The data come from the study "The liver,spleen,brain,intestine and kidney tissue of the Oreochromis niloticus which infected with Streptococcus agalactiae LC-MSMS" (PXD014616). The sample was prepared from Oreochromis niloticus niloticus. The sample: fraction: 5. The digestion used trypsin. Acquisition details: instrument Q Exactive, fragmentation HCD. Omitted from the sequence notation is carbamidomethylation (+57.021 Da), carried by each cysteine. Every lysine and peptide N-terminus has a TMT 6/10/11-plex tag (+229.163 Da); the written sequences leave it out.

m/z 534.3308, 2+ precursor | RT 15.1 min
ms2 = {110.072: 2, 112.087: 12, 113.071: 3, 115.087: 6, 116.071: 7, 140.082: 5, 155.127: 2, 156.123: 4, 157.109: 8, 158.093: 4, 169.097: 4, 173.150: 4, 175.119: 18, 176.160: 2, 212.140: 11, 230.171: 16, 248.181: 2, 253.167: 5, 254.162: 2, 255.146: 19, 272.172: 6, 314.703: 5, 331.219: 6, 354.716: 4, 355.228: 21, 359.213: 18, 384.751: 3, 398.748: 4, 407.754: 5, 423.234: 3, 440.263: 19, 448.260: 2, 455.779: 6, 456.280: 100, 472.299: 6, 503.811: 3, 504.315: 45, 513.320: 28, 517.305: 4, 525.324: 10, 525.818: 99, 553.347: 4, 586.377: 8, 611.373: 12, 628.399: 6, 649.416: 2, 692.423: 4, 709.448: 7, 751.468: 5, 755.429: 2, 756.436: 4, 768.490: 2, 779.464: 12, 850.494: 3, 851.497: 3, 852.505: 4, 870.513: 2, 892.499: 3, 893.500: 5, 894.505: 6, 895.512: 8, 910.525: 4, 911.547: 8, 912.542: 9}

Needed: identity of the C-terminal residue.
Arginine [R].

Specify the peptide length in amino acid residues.
Length: 7 residues.

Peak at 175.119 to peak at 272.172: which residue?
The spacing of 97.053 matches proline (P), whose residue mass is 97.053.

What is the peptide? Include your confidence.
ELRPAPR
Posterior probability: 0.95
Alternative assignments: none found

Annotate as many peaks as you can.
112.087 imm. R-NH3, 157.109 y1-H2O, 158.093 y1-NH3, 169.097 internal PA, 175.119 y1, 230.171 cleaved tag, 254.162 y2-H2O, 255.146 y2-NH3, 272.172 y2, 331.219 a1, 354.716 b4-NH3 2+, 355.228 y6 2+, 359.213 b1, 398.748 b5 2+, 423.234 y4-NH3, 440.263 y4, 472.299 b2, 525.324 precursor-H2O 2+, 525.818 precursor-NH3 2+, 611.373 b3-NH3, 628.399 b3, 692.423 y6-NH3, 709.448 y6, 779.464 b5-NH3

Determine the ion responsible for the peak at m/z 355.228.
m/z: 355.228 | Ion: y6 2+ | Description: the last 6 residues (LRPAPR), charge 2+